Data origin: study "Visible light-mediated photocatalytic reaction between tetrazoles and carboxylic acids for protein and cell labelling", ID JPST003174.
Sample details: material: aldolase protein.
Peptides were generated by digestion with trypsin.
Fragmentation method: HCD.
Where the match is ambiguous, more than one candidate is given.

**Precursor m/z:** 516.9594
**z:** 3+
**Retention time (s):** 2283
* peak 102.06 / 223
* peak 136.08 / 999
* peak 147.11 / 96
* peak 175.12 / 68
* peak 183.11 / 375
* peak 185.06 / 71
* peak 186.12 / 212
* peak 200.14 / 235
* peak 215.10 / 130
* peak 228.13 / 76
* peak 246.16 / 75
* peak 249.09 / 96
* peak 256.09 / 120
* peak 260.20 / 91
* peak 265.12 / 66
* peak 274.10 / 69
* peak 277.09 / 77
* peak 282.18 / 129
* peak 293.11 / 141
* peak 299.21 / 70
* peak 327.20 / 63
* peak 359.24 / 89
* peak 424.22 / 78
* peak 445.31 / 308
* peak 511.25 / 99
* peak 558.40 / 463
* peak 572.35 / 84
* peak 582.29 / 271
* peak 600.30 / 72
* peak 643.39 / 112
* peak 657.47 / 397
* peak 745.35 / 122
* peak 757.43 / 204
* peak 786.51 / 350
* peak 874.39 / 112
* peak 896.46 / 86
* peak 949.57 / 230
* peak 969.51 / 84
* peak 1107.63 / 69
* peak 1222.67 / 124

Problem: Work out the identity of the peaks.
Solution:
y(1) +K	147.11
y(2) +L	260.20
y(3) +K[Carbamidomethyl]	445.31
y(4) +I	558.40
y(5) +V	657.47
y(6) +E	786.51
y(7) +Y	949.57
y(10) +DSA	1222.67
b(2) +QV	228.13
b(3) +V	327.20
b(6) +DSA	600.30
b(4)-H2O	424.22
b(5)-H2O	511.25
b(6)-H2O	582.29
b(7)-H2O	745.35
b(8)-H2O	874.39
a(2)	200.14
a(3)	299.21
int VD	215.10
int DSA-H2O	256.09
int YE-CO	265.12
int DSA	274.10
int YE	293.11
imm(E)	102.06
imm(Y)	136.08

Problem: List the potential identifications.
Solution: QVVDSAYEVIK[Carbamidomethyl]LK
Confidence: 85%

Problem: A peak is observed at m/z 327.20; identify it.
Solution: m/z: 327.20 | Ion: b(3) | Description: the first 3 residues (QVV), charge 1+